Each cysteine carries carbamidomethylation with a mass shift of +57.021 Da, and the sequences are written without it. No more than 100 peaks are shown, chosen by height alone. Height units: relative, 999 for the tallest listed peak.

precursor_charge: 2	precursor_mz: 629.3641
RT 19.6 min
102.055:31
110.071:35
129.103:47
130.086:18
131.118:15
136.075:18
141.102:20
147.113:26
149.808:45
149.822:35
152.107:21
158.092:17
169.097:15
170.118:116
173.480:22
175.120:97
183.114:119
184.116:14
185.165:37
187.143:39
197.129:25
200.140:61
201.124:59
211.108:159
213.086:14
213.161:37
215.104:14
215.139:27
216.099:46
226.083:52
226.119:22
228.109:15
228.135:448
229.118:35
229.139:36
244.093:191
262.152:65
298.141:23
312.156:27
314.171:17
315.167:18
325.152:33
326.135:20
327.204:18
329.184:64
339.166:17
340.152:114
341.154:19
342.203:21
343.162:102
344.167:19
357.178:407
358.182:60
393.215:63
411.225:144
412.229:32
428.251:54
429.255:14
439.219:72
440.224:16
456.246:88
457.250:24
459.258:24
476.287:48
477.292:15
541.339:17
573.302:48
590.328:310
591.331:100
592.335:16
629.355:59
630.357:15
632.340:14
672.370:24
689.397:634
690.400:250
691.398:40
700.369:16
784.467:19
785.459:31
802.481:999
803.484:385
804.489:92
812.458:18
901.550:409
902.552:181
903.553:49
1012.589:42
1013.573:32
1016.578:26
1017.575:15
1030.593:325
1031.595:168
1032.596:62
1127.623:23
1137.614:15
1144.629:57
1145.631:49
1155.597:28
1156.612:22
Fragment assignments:
m/z 102.06: imm E
m/z 158.09: y1-NH3
m/z 175.12: y1
m/z 185.17: internal VI-CO
m/z 200.14: a2
m/z 201.12: internal EV-CO
m/z 211.11: b2-NH3
m/z 213.16: internal VI
m/z 216.10: internal NE-CO
m/z 226.08: internal NE-H2O
m/z 228.14: b2
m/z 229.12: internal EV
m/z 229.14: b2 isotope
m/z 244.09: internal NE
m/z 262.15: y2
m/z 325.15: internal NEV-H2O
m/z 327.20: internal IVN
m/z 329.18: a3
m/z 339.17: b3-H2O
m/z 340.15: b3-NH3
m/z 341.15: b3-NH3 isotope
m/z 342.20: internal EVI
m/z 343.16: internal NEV
m/z 344.17: internal NEV isotope
m/z 357.18: b3
m/z 358.18: b3 isotope
m/z 428.25: a4
m/z 429.26: a4 isotope
m/z 439.22: b4-NH3
m/z 440.22: b4-NH3 isotope
m/z 456.25: b4
m/z 457.25: b4 isotope
m/z 459.26: y3-NH3
m/z 476.29: y3
m/z 477.29: y3 isotope
m/z 541.34: internal IVNK(+86.04)
m/z 573.30: y4-NH3
m/z 590.33: y4
m/z 591.33: y4 isotope
m/z 592.34: y4 2nd isotope
m/z 672.37: y5-NH3
m/z 689.40: y5
m/z 690.40: y5 isotope
m/z 691.40: y5 2nd isotope
m/z 784.47: y6-H2O
m/z 785.46: y6-NH3
m/z 802.48: y6
m/z 803.48: y6 isotope
m/z 804.49: y6 2nd isotope
m/z 901.55: y7
m/z 902.55: y7 isotope
m/z 903.55: y7 2nd isotope
m/z 1012.59: y8-H2O
m/z 1013.57: y8-NH3
m/z 1030.59: y8
m/z 1031.60: y8 isotope
m/z 1032.60: y8 2nd isotope
m/z 1144.63: y9
m/z 1145.63: y9 isotope
Putative peptide: LNEVIVNK(+86.04)SR [90%]
PTMs: hydroxyisobutyrylation on K8
Precursor mass error: +3.8 ppm
Matched intensity: 84%
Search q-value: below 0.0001
Taxon: Mus musculus
Order taken from the database: none

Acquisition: Organism(s): Mus musculus. Brain tissue lysed in 8 M urea, reduced, alkylated, trypsin digested; lactylpeptides enriched with pan anti-lactyllysine antibody beads; nanoLC (EASY-nLC 1000, 15 cm C18) on Q Exactive Plus, DDA top 12. Cleaved with trypsin. Mass spectrometer: Q Exactive Plus. Fragmentation method: HCD.